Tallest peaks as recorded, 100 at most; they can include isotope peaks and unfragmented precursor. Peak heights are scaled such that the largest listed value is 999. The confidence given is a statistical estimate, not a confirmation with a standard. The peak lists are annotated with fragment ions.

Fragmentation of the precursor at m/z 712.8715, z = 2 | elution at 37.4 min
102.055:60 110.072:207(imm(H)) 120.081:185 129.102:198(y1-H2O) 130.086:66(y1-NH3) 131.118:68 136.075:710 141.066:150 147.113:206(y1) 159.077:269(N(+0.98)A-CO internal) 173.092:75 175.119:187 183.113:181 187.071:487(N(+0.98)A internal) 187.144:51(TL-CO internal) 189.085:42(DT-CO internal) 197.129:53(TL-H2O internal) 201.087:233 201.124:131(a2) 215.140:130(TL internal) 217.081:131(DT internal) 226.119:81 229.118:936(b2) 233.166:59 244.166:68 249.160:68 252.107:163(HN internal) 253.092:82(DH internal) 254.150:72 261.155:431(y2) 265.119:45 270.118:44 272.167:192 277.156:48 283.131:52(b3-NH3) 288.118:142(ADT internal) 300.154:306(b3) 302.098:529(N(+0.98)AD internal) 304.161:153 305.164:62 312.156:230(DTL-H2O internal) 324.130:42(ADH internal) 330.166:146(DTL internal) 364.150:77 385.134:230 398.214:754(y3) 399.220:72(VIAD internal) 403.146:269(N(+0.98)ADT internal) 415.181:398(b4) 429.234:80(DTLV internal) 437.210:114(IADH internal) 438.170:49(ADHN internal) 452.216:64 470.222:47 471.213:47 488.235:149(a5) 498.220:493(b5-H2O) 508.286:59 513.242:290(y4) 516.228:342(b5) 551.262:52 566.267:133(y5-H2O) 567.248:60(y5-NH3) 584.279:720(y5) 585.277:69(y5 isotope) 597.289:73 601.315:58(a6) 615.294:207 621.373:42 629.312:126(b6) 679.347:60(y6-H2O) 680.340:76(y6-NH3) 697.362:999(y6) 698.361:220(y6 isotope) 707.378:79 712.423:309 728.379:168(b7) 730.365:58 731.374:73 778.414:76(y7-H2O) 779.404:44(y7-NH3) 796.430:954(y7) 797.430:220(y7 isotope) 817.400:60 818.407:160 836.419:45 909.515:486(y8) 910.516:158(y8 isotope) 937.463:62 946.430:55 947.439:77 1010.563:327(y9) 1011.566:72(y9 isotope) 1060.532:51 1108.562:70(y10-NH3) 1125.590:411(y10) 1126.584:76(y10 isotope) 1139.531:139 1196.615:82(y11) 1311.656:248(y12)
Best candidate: LN(+0.98)ADTLVIADHNK - 99%
Modifications: deamidation on N2 | Error: -1.6 ppm | Intensity explained: 74% | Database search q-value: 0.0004 | Protein: Phenylalanine--tRNA ligase beta subunit (pheT, Q8XE32) | Observed mass: 1423.728 Da

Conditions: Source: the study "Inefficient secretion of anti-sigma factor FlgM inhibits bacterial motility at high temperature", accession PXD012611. In terms of species, the sample is from Escherichia coli. Sample conditions: run type: fraction series; material: cells; pool: peptides of all growth temperatures (37°C and 42°C); extract: high pH reversed-phase peptide fraction. The protease here was trypsin. Instrument of acquisition: Q Exactive.